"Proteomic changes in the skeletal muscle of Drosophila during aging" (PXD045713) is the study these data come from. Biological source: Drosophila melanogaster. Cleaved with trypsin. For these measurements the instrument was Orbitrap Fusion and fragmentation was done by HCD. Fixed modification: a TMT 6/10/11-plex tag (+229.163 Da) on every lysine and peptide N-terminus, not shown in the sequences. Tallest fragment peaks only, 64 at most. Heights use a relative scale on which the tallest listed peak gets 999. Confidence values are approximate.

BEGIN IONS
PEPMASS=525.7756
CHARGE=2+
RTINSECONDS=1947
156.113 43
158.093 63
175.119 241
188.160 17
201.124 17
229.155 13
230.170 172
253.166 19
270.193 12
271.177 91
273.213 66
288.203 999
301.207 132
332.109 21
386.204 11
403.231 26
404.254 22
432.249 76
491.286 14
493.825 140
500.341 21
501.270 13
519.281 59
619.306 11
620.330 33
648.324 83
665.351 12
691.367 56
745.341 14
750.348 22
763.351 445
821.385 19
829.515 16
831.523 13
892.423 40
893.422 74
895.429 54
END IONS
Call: AMSEDLR [firm]
Modified residues: only the fixed ones | Error: -1.1 ppm | Backbone bonds with an ion: 6 of 6 | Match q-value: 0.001 | Order taken from the database: none
What each peak is: y1-NH3 at 158.09, y1 at 175.12, cleaved tag at 230.17, y2-H2O at 270.19, y2-NH3 at 271.18, a1 at 273.21, y2 at 288.20, b1 at 301.21, internal SED at 332.11, y3-NH3 at 386.20, y3 at 403.23, a2 at 404.25, b2 at 432.25, a3 at 491.29, b3-H2O at 501.27, b3 at 519.28, y5 at 619.31, a4 at 620.33, b4 at 648.32, b5-H2O at 745.34, y6 at 750.35, b5 at 763.35